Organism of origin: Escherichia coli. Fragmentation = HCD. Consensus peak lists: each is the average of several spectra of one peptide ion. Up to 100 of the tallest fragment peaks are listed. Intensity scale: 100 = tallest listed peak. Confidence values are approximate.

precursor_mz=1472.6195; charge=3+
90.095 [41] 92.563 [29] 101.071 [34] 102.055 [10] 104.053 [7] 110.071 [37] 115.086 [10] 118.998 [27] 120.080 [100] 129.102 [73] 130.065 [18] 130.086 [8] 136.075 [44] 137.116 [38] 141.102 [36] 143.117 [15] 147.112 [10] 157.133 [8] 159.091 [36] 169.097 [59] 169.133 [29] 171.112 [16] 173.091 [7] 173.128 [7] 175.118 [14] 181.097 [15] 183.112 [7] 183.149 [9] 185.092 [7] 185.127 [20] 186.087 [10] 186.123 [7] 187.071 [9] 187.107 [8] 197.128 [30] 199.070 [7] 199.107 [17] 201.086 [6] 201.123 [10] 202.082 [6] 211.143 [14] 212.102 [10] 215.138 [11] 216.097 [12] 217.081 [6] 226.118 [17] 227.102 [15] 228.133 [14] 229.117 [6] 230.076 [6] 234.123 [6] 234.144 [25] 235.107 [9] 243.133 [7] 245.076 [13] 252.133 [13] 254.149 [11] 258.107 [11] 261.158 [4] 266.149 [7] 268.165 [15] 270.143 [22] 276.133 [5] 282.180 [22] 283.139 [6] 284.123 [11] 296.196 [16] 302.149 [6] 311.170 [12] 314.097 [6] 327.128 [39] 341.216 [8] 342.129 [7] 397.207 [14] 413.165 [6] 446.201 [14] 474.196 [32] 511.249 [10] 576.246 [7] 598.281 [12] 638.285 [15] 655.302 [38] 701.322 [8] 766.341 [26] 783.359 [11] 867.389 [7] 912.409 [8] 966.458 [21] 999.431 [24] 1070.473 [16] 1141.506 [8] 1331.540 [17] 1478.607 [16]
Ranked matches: {"AKDGEHQTVMMGWTGDN(deam)GDPDN(deam)FFATLFSCAASEQGSNYSK": "90%"}
Modifications: deamidation on N17 and deamidation on N22 | Matched intensity: 41% | Cleavages seen: 17 of 40 | Source protein: Dipeptide-binding protein (dppA, P23847) | Residues whose order the peaks leave open: A1-H6, M10-L27, S29-C30
Fragment annotation: 147.11 y1; 234.14 y2; 397.21 y3; 199.11 y3^2; 511.25 y4; 598.28 y5; 655.30 y6; 783.36 y7; 912.41 y8; 999.43 y9; 1070.47 y10; 1141.51 y11; 1331.54 y13; 1478.61 y14; 638.29 b6; 766.34 b7; 867.39 b8; 966.46 b9; 129.10 y1-H2O; 130.09 y1-NH3; 183.11 b2-NH3; 101.07 Q immonium; 102.06 E immonium; 104.05 M immonium; 110.07 H immonium; 120.08 F immonium; 136.08 Y immonium; 159.09 W immonium